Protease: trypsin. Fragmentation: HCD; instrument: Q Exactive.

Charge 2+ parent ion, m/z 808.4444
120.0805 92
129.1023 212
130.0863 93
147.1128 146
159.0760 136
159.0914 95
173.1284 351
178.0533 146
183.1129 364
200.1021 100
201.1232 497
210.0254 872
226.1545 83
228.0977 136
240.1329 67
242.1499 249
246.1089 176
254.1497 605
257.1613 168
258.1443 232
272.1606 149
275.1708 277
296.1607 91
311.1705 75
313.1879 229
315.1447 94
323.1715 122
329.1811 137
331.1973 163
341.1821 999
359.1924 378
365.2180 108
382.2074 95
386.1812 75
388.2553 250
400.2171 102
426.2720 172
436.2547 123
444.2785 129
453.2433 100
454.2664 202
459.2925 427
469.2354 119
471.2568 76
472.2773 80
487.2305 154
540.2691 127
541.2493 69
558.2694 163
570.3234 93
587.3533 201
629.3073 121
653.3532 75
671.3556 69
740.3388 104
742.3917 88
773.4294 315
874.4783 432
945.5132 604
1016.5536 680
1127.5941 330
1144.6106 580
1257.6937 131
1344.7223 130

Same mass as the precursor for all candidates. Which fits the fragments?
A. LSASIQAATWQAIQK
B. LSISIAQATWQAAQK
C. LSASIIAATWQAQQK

Option A. The counts of b and y ions that match are 16 for A, 3 for B and 9 for C.

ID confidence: 0.99
Explained peaks: 341.1821 (b4-H2O+), 1016.5536 (y9+), 254.1497 (b3-H2O+), 945.5132 (y8+), 1144.6106 (y10+), 201.1232 (b2+), 874.4783 (y7+), 459.2925 (y4+), 359.1924 (b4+), 183.1129 (b2-H2O+), 173.1284 (a2+), 1127.5941 (y10-NH3+), 773.4294 (y6+), 275.1708 (y2+), 388.2553 (y3+), 242.1499 (int. IQ), 258.1443 (y2-NH3+), 313.1879 (int. IQA), 129.1023 (y1-H2O+), 454.2664 (b5-H2O+), 587.3533 (y5+), 246.1089 (int. SAS), 257.1613 (y2-H2O+), 331.1973 (a4+), 487.2305 (int. ATWQ), 272.1606 (b3+), 147.1128 (y1+), 329.1811 (int. SIQ), 159.0760 (int. SA), 228.0977 (int. SAS-H2O), 1257.6937 (y11+), 1344.7223 (y12+), 444.2785 (a5+), 400.2171 (int. ASIQ), 200.1021 (int. QA), 159.0914 (imm(W)), 315.1447 (int. WQ), 130.0863 (y1-NH3+), 570.3234 (y5-NH3+), 472.2773 (b5+), 386.1812 (int. WQA), 311.1705 (int. SIQ-H2O)